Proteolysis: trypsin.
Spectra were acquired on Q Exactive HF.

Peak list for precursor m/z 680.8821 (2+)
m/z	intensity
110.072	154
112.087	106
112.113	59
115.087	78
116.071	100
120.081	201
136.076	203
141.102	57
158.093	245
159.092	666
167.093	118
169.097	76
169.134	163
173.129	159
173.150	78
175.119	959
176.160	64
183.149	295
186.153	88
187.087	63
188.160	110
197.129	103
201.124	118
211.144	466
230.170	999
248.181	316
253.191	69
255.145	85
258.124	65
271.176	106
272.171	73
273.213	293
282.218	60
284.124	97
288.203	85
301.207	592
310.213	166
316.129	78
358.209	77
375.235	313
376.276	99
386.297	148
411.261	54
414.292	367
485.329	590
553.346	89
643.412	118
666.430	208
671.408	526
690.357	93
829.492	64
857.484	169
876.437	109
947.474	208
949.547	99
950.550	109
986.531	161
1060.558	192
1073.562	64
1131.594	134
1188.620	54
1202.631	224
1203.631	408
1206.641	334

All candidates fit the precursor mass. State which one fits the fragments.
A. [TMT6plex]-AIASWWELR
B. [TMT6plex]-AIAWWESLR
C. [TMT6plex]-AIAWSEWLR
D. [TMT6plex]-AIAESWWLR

Final answer: B, [TMT6plex]-AIAWWESLR. Matched b and y ions: 9 for A, 14 for B, 11 for C and 9 for D.

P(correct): 0.99
Explained peaks: 230.170 is tag ion, 175.119 is y1, 159.092 is imm W, 301.207 is b1, 485.329 is b3, 671.408 is b4, 414.292 is b2, 375.235 is y3, 273.213 is a1, 158.093 is y1-17, 947.474 is y7, 1060.558 is y8, 857.484 is b5, 986.531 is b6, 173.129 is int(SL-28), 386.297 is a2, 201.124 is int(SL), 643.412 is a4, 876.437 is y6, 112.087 is imm R-17, 271.176 is y2-17, 690.357 is y5, 288.203 is y2, 316.129 is int(WE), 358.209 is y3-17, 258.124 is int(AW), 1073.562 is b7, 829.492 is a5